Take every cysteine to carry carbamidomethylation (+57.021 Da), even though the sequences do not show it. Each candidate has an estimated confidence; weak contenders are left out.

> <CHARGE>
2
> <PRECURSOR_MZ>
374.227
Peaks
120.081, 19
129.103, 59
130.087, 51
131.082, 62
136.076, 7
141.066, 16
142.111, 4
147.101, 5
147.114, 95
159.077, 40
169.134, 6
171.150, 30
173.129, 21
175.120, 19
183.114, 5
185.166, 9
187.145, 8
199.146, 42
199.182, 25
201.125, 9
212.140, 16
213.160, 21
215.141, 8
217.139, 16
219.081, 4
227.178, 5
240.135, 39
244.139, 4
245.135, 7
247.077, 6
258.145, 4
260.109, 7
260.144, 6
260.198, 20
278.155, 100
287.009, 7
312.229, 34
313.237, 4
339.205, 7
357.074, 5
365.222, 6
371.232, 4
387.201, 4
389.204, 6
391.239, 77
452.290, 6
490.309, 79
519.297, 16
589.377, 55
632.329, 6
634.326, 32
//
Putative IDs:
* GTVVLMK [99%]
Explained intensity: 78% | Backbone bonds with an ion: 5 of 6 | Precursor neutral mass: 746.439 Da
Matched peaks: 147.114 y1 | 278.155 y2 | 391.239 y3 | 490.309 y4 | 589.377 y5 | 159.077 b2 | 258.145 b3 | 129.103 y1-H2O | 130.087 y1-NH3 | 260.144 y2-H2O | 141.066 b2-H2O | 240.135 b3-H2O | 339.205 b4-H2O | 452.290 b5-H2O | 131.082 a2 | 365.222 prec-H2O++ | 171.150 internal VV-CO | 173.129 internal TV-CO | 183.114 internal TV-H2O | 185.166 internal VL-CO | 199.146 internal VV | 201.125 internal TV | 213.160 internal VL | 217.139 internal LM-CO | 245.135 internal LM | 312.229 internal VVL

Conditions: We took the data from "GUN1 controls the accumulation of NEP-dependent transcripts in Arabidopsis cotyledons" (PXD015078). Source organism: Arabidopsis thaliana. Recorded for this sample: strain: Col-0; genotype: wild type; material: seedlings (cotyledons); treatment: lincomycin; time: 6 days after sowing; extract: soluble protein fraction. The protease used was trypsin. The data come from Q Exactive.